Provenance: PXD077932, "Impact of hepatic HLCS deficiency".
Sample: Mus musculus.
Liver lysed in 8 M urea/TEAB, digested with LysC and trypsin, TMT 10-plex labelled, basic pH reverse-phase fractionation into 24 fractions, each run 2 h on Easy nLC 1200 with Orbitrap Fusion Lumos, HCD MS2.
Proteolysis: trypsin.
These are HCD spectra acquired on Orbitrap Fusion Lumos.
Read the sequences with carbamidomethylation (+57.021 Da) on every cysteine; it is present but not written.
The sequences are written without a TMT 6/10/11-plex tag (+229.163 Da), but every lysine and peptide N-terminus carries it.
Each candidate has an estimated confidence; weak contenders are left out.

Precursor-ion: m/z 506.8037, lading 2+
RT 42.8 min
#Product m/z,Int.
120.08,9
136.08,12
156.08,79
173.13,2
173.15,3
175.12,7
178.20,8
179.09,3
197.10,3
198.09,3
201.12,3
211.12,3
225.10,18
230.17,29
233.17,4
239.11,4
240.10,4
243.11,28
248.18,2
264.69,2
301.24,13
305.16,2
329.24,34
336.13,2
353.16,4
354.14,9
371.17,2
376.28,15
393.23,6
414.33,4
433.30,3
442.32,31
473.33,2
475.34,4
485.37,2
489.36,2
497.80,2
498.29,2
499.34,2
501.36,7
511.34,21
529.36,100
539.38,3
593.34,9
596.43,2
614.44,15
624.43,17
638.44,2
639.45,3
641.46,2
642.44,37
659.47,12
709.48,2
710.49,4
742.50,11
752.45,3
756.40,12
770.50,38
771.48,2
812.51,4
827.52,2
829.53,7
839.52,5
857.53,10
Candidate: VLSIQSH
Assignment confidence: 99%
Mods: only the fixed ones; Precursor mass error: +1.2 ppm; Matched intensity: 75%; Bonds covered: 6 of 6; Taxon: Mus musculus; Observed mass: 1011.593 Da; Order not fixed by the main ion series: none
Peak labels: y1 +H at 156.08; y2 +S at 243.11; y3 +Q at 371.17; b1 +V at 329.24; b2 +L at 442.32; b3 +S at 529.36; b4 +I at 642.44; b5 +Q at 770.50; b6 +S at 857.53; y2-H2O at 225.10; y3-H2O at 353.16; y3-NH3 at 354.14; b3-H2O at 511.34; b4-H2O at 624.43; b6-H2O at 839.52; a1 at 301.24; a2 at 414.33; a3 at 501.36; a4 at 614.44; a5 at 742.50; a6 at 829.53; precursor-H2O^2 at 497.80; precursor-NH3^2 at 498.29; int(LS-CO) at 173.13; int(LS) at 201.12; whole tag at 230.17